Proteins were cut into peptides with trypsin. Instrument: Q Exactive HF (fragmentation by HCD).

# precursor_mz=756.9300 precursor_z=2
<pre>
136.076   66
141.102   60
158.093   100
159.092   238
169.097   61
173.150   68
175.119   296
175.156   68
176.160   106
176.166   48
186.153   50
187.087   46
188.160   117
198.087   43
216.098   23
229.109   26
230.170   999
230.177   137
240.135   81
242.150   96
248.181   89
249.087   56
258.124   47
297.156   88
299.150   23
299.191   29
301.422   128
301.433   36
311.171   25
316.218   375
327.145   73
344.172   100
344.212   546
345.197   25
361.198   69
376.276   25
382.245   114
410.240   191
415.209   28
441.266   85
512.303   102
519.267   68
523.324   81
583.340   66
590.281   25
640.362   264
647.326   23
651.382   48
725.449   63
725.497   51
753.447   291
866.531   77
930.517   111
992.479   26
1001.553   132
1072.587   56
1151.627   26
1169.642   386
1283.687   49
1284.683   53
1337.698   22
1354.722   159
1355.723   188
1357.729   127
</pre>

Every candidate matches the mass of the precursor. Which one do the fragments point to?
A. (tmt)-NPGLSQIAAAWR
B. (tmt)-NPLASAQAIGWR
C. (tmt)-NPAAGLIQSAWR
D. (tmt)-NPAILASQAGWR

(tmt)-NPAAGLIQSAWR, choice C. Matched b and y ions: 6 for A, 6 for B, 15 for C and 8 for D.

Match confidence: 99%
Interpreted peaks: 141.102 int. PA-CO, 158.093 y1-NH3, 159.092 imm. W, 169.097 int. PA, 175.119 y1, 198.087 int. QS-H2O, 216.098 int. QS, 230.170 cleaved tag, 240.135 int. PAA, 242.150 int. IQ, 258.124 int. AW, 297.156 int. PAAG, 316.218 a1, 344.172 y2-NH3, 344.212 b1, 361.198 y2, 410.240 int. PAAGL, 415.209 y3-NH3, 441.266 b2, 512.303 b3, 519.267 y4, 523.324 int. PAAGLI, 583.340 b4, 640.362 b5, 647.326 y5, 725.449 a6, 753.447 b6, 866.531 b7, 930.517 y8, 1001.553 y9, 1072.587 y10, 1151.627 y11-H2O, 1169.642 y11